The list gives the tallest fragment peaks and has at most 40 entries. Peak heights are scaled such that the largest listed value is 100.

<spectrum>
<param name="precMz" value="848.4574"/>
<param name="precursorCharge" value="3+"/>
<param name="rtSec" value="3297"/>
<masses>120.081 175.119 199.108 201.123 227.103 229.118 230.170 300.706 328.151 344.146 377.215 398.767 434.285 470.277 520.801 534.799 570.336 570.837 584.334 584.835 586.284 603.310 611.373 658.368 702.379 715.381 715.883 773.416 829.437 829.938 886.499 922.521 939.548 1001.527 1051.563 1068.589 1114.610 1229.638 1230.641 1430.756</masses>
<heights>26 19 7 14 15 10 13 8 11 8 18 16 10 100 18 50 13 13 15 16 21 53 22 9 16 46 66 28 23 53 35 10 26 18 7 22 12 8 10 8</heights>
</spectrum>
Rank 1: [+229.1629]-LREPVDEVFDLDLAVPETTR
Confidence in the match: 99%
Modified residues: a TMT 6/10/11-plex tag on the N-terminus | Chemical formula: C110[13C]4H184N27[15N]O37 | Calculated mass: 2542.3482 Da | Backbone bonds with an ion: 12 of 19 | Protein's organism: Rattus norvegicus | Observed mass: 2542.350 Da
Marked peaks: 120.081 = imm F, 175.119 = y1, 199.108 = int. EP-28, 201.123 = int. EV-28, 227.103 = int. EP, 229.118 = int. EV, 230.170 = cleaved tag, 328.151 = int. PET, 344.146 = int. VDE, 377.215 = y3, 470.277 = b6(2+), 534.799 = b7(2+), 584.334 = b8(2+), 584.835 = b8(2+)+i, 586.284 = y5-17, 603.310 = y5, 611.373 = b3-17, 702.379 = y6, 715.381 = b10(2+), 715.883 = b10(2+)+i, 773.416 = y7, 829.437 = b12(2+), 886.499 = y8, 922.521 = b6-17, 939.548 = b6, 1001.527 = y9, 1051.563 = b7-17, 1068.589 = b7, 1114.610 = y10, 1229.638 = y11, 1230.641 = y11+i

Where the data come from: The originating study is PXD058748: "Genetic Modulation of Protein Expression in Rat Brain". Derived from Rattus norvegicus. Protease used: trypsin. Which instrument and fragmentation? Orbitrap Fusion and HCD.